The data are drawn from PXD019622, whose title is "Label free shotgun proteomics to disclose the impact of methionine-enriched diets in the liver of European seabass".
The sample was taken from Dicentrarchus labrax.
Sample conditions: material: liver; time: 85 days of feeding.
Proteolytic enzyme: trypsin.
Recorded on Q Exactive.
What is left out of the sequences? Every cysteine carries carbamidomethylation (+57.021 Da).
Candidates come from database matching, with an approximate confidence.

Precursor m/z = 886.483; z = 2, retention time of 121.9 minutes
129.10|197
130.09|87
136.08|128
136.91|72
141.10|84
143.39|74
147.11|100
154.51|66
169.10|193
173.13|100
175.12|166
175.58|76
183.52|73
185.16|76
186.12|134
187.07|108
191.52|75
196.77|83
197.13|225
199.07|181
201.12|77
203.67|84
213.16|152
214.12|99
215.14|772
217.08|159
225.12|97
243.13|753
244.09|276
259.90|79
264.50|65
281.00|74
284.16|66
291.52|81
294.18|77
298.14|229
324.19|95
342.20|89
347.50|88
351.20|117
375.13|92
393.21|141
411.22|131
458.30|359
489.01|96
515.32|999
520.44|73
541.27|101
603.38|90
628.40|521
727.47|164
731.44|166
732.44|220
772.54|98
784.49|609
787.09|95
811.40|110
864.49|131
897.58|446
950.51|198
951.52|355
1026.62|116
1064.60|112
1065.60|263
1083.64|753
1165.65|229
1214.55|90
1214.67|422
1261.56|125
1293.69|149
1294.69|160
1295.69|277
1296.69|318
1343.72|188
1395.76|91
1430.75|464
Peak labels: 147.11 = y1, 458.30 = y4, 515.32 = y5, 628.40 = y6, 727.47 = y7, 784.49 = y8, 897.58 = y9, 1026.62 = y10, 1083.64 = y11, 1214.67 = y12, 1343.72 = y13, 1430.75 = y14, 243.13 = b2, 342.20 = b3, 129.10 = y1-H2O, 130.09 = y1-NH3, 225.12 = b2-H2O, 324.19 = b3-H2O, 411.22 = b4-H2O, 215.14 = a2, 185.16 = IV-CO internal, 187.07 = GE internal, 199.07 = SE-H2O internal, 213.16 = IV internal, 217.08 = SE internal
Best match: EIVSEMGELGVLGPTIK 99%
Molecular formula: C78H134N18O26S
Explained intensity: 54%
Backbone bonds with an ion: 13 of 16
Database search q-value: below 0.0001
From protein: Glutaryl-CoA dehydrogenase, mitochondrial (gcdha, A0A8C4GUT2)
Protein positions: 102-118
Measured neutral mass: 1770.951 Da
Residues the ladder does not order: E1-I2, P14-I16